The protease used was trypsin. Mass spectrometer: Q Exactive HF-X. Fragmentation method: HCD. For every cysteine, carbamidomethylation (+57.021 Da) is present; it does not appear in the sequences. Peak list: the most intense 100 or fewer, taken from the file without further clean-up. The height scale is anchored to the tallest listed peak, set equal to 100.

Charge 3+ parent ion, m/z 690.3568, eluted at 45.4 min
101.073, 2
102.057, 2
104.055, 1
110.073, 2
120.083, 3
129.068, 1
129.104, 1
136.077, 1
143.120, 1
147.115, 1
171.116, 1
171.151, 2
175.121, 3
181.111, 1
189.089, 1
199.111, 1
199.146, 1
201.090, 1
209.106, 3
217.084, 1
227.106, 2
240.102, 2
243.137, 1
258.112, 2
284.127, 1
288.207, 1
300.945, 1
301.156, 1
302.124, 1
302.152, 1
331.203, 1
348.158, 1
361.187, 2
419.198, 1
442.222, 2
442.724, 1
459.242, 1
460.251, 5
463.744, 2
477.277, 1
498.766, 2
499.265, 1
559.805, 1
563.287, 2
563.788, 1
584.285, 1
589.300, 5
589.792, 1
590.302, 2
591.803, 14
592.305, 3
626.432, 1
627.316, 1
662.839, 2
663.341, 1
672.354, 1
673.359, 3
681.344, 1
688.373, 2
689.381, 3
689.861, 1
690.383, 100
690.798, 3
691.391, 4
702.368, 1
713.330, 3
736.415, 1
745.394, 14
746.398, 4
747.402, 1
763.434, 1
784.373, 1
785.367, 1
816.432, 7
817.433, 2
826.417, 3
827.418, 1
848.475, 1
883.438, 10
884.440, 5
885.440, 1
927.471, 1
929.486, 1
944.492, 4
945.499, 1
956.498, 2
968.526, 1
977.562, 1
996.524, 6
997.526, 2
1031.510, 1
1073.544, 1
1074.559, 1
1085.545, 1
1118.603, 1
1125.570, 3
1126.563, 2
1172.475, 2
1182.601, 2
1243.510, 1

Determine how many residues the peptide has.
Residue count: 19.

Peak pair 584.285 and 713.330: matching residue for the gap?
The gap amounts to 129.045; the matching residue is glutamate (E) at residue mass 129.043.

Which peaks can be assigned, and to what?
ion	m/z
y1 +R	175.121
y3 +GE	361.187
y5 +EV	589.300
y6 +V	688.373
y7 +G	745.394
y8 +A	816.432
y9 +Q	944.492
y10 +E	1073.544
b5	584.285
b6 +E	713.330
b7 +L	826.417
b8 +G	883.438
b8^2	442.222
b9 +L	996.524
b9^2	498.766
b10 +E	1125.570
b10^2	563.287
b11^2 +Q	627.316
b12^2 +A	662.839
y9-17	927.471
y9-18^2	463.744
a9	968.526
AG internal	129.068
LG-28 internal	143.120
LG internal	171.116
TD-28 internal	189.089
TD internal	217.084
EQ-18 internal	240.102
EL internal	243.137
EQ internal	258.112
immonium Q	101.073
immonium E	102.057
b8^2 13C	442.724
b9^2 13C	499.265
b10^2 13C	563.788
y5 13C	590.302
b12^2 13C	663.341
y7 13C	746.398
y7 13C2	747.402
y8 13C	817.433
b7 13C	827.418
b8 13C	884.440
b8 13C2	885.440
y9 13C	945.499
b9 13C	997.526
b10 13C	1126.563

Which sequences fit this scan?
RPNTDELGLEQAGVEVGER
Estimated confidence: firm, 99%